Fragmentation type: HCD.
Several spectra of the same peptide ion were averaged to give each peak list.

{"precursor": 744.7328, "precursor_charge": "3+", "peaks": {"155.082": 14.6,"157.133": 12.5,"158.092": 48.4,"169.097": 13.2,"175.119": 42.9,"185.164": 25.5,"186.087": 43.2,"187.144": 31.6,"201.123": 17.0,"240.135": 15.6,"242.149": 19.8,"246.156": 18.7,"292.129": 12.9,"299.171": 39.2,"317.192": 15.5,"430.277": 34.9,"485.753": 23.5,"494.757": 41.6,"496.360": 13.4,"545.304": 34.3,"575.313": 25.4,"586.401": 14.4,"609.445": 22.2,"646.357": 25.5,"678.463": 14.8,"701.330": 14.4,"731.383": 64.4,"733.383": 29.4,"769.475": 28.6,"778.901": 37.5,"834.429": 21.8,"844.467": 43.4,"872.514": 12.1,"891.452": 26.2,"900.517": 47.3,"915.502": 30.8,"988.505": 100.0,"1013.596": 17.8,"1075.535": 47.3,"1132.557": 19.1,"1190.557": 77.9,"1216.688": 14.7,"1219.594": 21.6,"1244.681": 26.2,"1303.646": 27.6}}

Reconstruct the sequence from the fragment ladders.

Converting the precursor at m/z 744.7328 (3+) to neutral mass gives 2231.177 Da.

The y ions, taken from the C-terminus, build up from water plus a proton (19.018):
y1 175.119: +156.101 = R
y 575.313: +400.194 = residues left unassigned
y 646.357: +71.044 = A
y 733.383: +87.026 = S
y 834.429: +101.046 = T
y 891.452: +57.023 = G
y 988.505: +97.053 = P
y 1075.535: +87.030 = S
y 1132.557: +57.022 = G
y 1219.594: +87.037 = S
Last y ion to MH+: 1012.59 = residues left unassigned

b fragments, read from the N-terminus, starting with one proton (1.007):
b 496.360: +495.353 = residues left unassigned
b 609.445: +113.085 = L/I
b 769.475: +160.030 = tentatively C + G, order unknown
b 900.517: +131.042 = M
b 1013.596: +113.079 = L/I
b 1244.681: +231.085 = tentatively C + K, or C + Q, order unknown

These steps get as far as [gap 495.353]L[gap 160.030]MLSGSPGTSA[gap 400.194]R, leaving the gaps open. I and L are not distinguished.

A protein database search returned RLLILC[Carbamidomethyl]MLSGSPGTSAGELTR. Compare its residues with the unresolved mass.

The gap of 495.353 is RLLI, calculated 495.353.
The gap of 160.030 is C[Carbamidomethyl], calculated 160.031.
The gap of 400.194 is GELT, calculated 400.196.
Whole peptide: calculated 2231.177 Da, measured 2231.177.

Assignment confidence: 99%
Marked peaks: 988.505 is y10, 158.092 is y1-NH3, 900.517 is b7, 1075.535 is y11, 175.119 is y1, 494.757 is y10++, 733.383 is y7, 769.475 is b6, 891.452 is y9, 1244.681 is b11, 646.357 is y6, 575.313 is y5, 485.753 is y10-H2O++, 609.445 is b5, 834.429 is y8, 1219.594 is y13, 1132.557 is y12, 1013.596 is b8, 201.123 is int LS, 1216.688 is a11, 155.082 is int PG, 496.360 is b4, 872.514 is a7